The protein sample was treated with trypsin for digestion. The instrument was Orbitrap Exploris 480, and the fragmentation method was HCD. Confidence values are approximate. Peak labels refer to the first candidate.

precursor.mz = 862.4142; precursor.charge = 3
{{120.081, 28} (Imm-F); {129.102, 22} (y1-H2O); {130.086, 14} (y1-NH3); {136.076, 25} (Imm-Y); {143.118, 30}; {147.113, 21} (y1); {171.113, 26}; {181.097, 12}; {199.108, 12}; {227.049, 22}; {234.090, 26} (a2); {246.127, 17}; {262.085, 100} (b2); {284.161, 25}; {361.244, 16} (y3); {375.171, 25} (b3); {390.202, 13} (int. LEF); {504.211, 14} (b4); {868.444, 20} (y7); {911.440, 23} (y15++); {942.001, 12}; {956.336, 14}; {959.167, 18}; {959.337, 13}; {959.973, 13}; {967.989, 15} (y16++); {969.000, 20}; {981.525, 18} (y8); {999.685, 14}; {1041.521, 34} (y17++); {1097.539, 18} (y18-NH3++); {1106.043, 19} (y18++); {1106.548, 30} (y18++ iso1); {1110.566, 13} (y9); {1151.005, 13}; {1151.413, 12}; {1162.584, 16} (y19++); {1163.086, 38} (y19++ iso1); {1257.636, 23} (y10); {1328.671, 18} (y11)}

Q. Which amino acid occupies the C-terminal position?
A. Lysine (K).

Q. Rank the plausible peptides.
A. TC(cam)LEFLNQNHAFELSQEYTLK
How sure: very strong, 99%

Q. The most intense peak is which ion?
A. The peak at m/z 262.085 is the ion b2, which here means the first 2 residues (TC), charge 1+.

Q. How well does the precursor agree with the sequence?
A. Calculated m/z 862.4162 implies an error of -2.3 ppm.